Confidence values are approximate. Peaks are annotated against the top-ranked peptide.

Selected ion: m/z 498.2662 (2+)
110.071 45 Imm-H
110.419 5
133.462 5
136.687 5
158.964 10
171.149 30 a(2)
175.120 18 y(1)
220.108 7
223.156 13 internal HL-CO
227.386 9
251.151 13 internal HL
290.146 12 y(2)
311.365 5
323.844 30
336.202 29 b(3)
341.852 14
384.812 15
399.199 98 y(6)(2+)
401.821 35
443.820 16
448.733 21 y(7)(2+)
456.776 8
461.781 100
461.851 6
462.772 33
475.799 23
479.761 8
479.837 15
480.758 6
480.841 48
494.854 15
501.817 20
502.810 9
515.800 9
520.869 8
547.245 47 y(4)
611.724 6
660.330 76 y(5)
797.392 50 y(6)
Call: VVHLQEDR
Estimated probability: 99%
Calculated monoisotopic mass: 994.5196 Da | Precursor error: -1.8 ppm | Share of listed intensity explained: 49% | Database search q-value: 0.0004 | Source protein: Glycosyl transferase, group 1 family protein (cps2G, A0A0H2ZQD3) | Position in protein: 302-309 | Taxon: Streptococcus pneumoniae | Residues the ladder does not order: Q5-E6

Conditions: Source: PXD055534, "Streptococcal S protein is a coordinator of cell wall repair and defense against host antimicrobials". The analysed material came from Streptococcus pneumoniae D39. Sample conditions: strain: D39; material: cell lysate; medium: C+Y medium; time: exponential phase (OD600 0.2); extract: GFP-Trap pull-down. Enzymatic digestion was performed using trypsin. The instrument was Orbitrap Exploris 480.